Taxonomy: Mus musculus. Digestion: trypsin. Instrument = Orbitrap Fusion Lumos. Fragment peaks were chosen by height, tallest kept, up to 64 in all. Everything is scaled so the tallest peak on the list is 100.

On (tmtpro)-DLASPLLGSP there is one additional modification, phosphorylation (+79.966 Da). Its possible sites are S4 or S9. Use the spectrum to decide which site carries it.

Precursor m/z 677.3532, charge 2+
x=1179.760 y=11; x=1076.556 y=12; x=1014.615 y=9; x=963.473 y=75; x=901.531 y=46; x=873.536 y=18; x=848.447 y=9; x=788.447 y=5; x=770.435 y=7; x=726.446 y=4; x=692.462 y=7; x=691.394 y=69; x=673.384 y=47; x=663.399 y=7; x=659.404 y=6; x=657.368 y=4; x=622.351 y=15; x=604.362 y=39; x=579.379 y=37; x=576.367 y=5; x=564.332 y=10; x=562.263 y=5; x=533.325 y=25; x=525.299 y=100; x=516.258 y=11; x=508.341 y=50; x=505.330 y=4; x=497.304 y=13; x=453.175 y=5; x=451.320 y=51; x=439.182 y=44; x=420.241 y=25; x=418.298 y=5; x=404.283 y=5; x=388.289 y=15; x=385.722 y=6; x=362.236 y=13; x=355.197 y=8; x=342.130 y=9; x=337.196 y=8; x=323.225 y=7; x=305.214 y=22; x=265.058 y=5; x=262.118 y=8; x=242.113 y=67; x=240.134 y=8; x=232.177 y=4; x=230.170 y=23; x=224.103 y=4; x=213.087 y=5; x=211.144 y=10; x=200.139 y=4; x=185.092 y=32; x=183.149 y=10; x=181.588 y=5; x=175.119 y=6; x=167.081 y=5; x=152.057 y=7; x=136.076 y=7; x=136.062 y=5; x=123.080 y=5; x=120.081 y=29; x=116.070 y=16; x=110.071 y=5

The signal assigned to b_4+ at 691.394, b_6+ at 901.531 and b_7+ at 1014.615 is compatible with S9 and not with S4. So it is S9: (tmtpro)-DLASPLLGS(ph)P.

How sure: 99%
Labelled peaks: 116.070 y_1+, 185.092 y_2-H3PO4+, 242.113 y_3-H3PO4+, 265.058 y_2-H2O+, 305.214 whole tag, 355.197 y_4-H3PO4+, 420.241 b_1+, 453.175 y_4+, 505.330 a_2+, 533.325 b_2+, 576.367 a_3+, 604.362 b_3+, 663.399 a_4+, 673.384 b_4-H2O+, 691.394 b_4+, 770.435 b_5-H2O+, 788.447 b_5+, 873.536 a_6+, 901.531 b_6+, 1014.615 b_7+
Probable co-eluting peptide: (tmtpro)-GYPPEDIFNLAGK(tmtpro), charge 3, m/z 677.05; its peaks: 451.320 y_1+, 508.341 y_2+, 525.299 b_2+, 579.379 y_3+, 622.351 b_3+, 692.462 y_4+, 848.447 b_5+, 963.473 b_6+, 1076.556 b_7+